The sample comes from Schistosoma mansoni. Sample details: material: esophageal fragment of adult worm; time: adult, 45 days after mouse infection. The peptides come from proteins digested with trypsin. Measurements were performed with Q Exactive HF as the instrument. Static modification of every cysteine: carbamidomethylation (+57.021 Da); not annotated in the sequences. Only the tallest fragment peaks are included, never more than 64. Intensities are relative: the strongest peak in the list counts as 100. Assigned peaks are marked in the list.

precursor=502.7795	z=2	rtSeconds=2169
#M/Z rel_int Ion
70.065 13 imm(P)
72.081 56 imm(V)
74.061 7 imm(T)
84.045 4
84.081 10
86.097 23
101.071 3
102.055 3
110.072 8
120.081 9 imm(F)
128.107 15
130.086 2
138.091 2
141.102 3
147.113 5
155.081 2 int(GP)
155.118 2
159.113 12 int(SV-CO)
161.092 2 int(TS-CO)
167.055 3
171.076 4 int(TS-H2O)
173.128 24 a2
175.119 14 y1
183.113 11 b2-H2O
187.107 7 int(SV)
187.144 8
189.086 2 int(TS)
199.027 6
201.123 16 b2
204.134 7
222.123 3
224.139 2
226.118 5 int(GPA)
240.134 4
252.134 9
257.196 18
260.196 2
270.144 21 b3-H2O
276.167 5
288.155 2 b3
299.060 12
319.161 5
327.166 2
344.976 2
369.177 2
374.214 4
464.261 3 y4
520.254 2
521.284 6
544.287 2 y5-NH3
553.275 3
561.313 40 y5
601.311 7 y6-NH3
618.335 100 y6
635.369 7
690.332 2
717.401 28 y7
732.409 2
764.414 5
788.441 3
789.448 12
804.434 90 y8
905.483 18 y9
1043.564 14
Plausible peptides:
1. VTSVGPAFAR, secure, 99%
Modified residues: none
Monoisotopic mass: 1003.5451 Da
Precursor neutral mass: 1003.544 Da
Order not shown by the fragments: A7-A9